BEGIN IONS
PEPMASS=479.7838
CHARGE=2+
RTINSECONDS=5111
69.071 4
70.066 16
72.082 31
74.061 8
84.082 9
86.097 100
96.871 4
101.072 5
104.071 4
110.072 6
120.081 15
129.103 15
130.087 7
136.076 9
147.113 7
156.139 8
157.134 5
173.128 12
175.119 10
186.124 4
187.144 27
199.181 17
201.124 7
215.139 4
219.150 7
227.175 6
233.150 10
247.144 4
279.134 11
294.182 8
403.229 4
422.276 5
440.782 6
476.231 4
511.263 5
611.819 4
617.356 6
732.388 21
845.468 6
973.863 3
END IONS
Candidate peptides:
#1 ILDTILDR (99%)
PTMs: none
Calculated mass: 957.5495 Da
Precursor mass error: +3.7 ppm
Matched intensity: 40%
Backbone bonds with an ion: 5 of 7
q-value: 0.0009
Species: Saccharomyces cerevisiae
Measured neutral mass: 957.553 Da
Ion assignments: 175.119 [y(1)+]; 403.229 [y(3)+]; 617.356 [y(5)+]; 732.388 [y(6)+]; 845.468 [y(7)+]; 227.175 [b(2)+]; 199.181 [a(2)+]; 74.061 [T immonium]; 86.097 [L/I immonium]

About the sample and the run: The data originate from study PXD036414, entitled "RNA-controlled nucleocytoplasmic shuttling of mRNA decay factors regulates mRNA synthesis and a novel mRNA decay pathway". The biological source of the sample is Saccharomyces cerevisiae. Digestion: trypsin. These are HCD spectra acquired on Q Exactive.